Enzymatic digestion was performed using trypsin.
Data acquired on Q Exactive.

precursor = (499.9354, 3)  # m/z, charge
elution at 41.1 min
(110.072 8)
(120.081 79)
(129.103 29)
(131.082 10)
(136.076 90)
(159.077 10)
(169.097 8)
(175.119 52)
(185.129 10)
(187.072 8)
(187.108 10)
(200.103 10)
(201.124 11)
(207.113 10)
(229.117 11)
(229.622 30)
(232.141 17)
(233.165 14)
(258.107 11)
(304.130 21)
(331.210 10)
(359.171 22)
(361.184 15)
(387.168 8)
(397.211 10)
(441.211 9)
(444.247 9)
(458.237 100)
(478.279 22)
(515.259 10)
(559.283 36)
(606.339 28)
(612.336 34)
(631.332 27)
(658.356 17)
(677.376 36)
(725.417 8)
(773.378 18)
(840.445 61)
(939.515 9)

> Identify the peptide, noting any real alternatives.
KIDSPALDVTPADR (99%)

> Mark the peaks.
y4 (458.237), b8 (840.445), y1 (175.119), y5 (559.283), b6 (612.336), y4^2+ (229.622), y7 (773.378), y6 (658.356), y3 (361.184), int(ID) (229.117), int(VT) (201.124), int(PALD) (397.211), int(AD-28) (159.077), int(AL) (185.129), b4 (444.247), b9 (939.515), y4-17 (441.211), int(AD) (187.072), b7 (725.417), int(PA) (169.097)

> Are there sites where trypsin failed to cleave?
1, after K1.

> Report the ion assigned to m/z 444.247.
The peak at m/z 444.247 is b4: the first 4 residues (KIDS), charge 1+.